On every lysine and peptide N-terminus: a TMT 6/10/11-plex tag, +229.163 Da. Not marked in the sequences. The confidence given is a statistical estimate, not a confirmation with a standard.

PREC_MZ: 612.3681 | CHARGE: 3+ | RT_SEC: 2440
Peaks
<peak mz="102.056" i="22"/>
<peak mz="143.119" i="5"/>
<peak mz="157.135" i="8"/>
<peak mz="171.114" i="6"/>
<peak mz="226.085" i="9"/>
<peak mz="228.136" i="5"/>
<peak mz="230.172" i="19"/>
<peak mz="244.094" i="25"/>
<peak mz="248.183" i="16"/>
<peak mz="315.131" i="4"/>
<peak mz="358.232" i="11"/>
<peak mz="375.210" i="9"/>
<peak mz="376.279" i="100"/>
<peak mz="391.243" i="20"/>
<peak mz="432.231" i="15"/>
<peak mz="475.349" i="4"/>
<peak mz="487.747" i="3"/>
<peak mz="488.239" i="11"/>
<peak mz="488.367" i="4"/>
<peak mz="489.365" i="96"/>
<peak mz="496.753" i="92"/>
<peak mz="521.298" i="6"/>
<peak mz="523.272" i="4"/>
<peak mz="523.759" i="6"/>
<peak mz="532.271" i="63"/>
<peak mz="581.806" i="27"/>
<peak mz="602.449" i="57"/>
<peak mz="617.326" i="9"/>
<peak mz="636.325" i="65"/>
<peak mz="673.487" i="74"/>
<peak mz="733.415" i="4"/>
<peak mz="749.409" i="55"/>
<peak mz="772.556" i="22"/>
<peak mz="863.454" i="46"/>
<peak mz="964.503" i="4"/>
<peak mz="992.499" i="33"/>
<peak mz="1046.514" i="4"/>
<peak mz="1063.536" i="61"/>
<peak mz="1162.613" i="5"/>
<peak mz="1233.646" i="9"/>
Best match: QYDINEAVALLK, probability 0.99
Mods: only the fixed ones
Formula: C78[13C]8H141N17[15N]2O24
Error: +11.9 ppm
Share of listed intensity explained: 72%
Backbone bonds with an ion: 11 of 11
Order taken from the database: none
Interpreted peaks: {"y1": 376.279, "y2": 489.365, "y3": 602.449, "y4": 673.487, "y5": 772.556, "b1": 358.232, "b2": 521.298, "b3": 636.325, "b4": 749.409, "b5": 863.454, "b6": 992.499, "b7": 1063.536, "b8": 1162.613, "b9": 1233.646, "b7-NH3": 1046.514, "a6": 964.503, "internal AV-CO": 143.119, "internal AV": 171.114, "internal NE-H2O": 226.085, "internal IN": 228.136, "internal NE": 244.094, "internal NEA": 315.131, "immonium E": 102.056, "tag ion": 230.172}

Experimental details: Proteins were cut into peptides with trypsin. Note that fragmentation was by HCD.